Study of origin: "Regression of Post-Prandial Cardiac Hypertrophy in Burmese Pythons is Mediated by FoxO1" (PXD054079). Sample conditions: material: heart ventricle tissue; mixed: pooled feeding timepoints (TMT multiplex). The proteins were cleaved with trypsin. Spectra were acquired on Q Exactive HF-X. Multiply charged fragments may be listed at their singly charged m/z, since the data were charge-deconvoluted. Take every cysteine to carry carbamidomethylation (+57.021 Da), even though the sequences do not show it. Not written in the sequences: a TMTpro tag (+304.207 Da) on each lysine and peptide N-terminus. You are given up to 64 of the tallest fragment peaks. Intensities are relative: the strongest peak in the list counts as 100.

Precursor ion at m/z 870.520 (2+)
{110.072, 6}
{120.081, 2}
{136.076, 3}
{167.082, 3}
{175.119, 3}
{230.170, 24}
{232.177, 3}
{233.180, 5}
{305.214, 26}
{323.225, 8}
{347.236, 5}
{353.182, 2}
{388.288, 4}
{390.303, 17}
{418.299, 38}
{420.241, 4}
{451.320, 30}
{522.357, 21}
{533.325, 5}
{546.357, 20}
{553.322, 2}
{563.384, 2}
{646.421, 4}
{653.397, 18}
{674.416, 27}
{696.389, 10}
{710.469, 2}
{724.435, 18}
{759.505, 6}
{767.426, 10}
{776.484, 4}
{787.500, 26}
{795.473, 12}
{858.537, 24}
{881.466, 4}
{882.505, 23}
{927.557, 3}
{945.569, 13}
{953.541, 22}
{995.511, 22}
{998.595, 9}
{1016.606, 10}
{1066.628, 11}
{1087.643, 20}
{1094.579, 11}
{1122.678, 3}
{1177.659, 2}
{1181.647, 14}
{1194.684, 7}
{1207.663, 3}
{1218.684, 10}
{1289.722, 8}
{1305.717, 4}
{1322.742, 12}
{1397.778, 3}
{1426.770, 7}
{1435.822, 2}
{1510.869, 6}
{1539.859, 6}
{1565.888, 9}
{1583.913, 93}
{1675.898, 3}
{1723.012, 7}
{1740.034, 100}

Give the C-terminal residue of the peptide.
Residue: lysine (K).

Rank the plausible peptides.
IQQLASAAMAK [0.99]

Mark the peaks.
1740.034 (precursor); 418.299 (b1); 451.320 (y1); 674.416 (b3); 787.500 (b4); 305.214 (whole tag); 858.537 (b5); 882.505 (y6); 953.541 (y7); 522.357 (y2); 546.357 (b2); 1087.643 (b8); 724.435 (y4); 653.397 (y3); 390.303 (a1); 945.569 (b6); 795.473 (y5); 1322.742 (y10); 1066.628 (y8); 1016.606 (b7); 1218.684 (b9); 998.595 (b7-H2O); 1289.722 (b10); 1194.684 (y9); 759.505 (a4); 646.421 (a3); 1305.717 (y10-NH3); 927.557 (b6-H2O); 1177.659 (y9-NH3)

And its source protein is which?
ADP-ribosylation factor GTPase-activating protein 2 (ARFGAP2, A0A9F2R4D3), residues 118 to 128.

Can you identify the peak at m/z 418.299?
Peak at m/z 418.299, assigned b1: the first residue (I), charge 1+.

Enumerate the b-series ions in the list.
b1, b2, b3, b4, b5, b6, b7, b8, b9 and b10.

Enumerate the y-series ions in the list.
y1, y2, y3, y4, y5, y6, y7, y8, y9 and y10.